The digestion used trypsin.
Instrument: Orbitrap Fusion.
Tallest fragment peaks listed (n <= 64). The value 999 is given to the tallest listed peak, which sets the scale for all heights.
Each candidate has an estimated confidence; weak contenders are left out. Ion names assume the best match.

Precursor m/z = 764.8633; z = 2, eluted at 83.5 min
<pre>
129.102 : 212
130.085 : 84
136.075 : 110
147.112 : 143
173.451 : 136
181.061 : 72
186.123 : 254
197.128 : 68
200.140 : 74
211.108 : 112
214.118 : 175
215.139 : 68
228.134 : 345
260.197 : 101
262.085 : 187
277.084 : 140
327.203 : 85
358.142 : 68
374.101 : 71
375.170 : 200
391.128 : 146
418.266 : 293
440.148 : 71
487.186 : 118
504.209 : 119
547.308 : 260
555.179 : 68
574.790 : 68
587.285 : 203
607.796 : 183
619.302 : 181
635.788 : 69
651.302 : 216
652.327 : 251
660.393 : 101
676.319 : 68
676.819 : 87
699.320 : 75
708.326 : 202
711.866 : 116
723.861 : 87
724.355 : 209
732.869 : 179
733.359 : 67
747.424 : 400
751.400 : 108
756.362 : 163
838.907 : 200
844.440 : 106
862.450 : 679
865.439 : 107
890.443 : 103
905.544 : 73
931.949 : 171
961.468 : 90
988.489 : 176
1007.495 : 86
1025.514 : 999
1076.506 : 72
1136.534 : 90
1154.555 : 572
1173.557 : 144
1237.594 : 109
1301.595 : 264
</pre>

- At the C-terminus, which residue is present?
  Lysine, K.

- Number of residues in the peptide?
  Length: 13 residues.

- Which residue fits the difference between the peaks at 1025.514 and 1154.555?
  The observed gap, 129.041, agrees with the residue mass of glutamate (E), 129.043.

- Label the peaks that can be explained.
  y1-H2O = 129.10, y1-NH3 = 130.09, Imm-Y = 136.08, y1 = 147.11, int TI-H2O = 197.13, a2 = 200.14, b2-NH3 = 211.11, int TI = 215.14, b2 = 228.13, y2 = 260.20, int NM(+15.99) = 262.09, int M(+15.99)E = 277.08, b3-NH3 = 358.14, b3 = 375.17, int NM(+15.99)E = 391.13, y4 = 418.27, int M(+15.99)EY = 440.15, b4-NH3 = 487.19, b4 = 504.21, y5 = 547.31, y11-CH4SO++ = 619.30, y11++ = 651.30, y6 = 660.39, y12-CH4SO++ = 676.32, y12-CH4SO++ M+1 = 676.82, y12-H2O++ = 699.32, y12++ = 708.33, parent-CH4SO++ = 732.87, y7 = 747.42, y8-H2O = 844.44, y8 = 862.45, y9-H2O = 1007.50, y9 = 1025.51, y10-H2O = 1136.53, y10 = 1154.56, y11-CH4SO = 1237.59, y11 = 1301.60

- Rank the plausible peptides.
  INM(+15.99)EYDSLEGTIK
P(correct): 0.99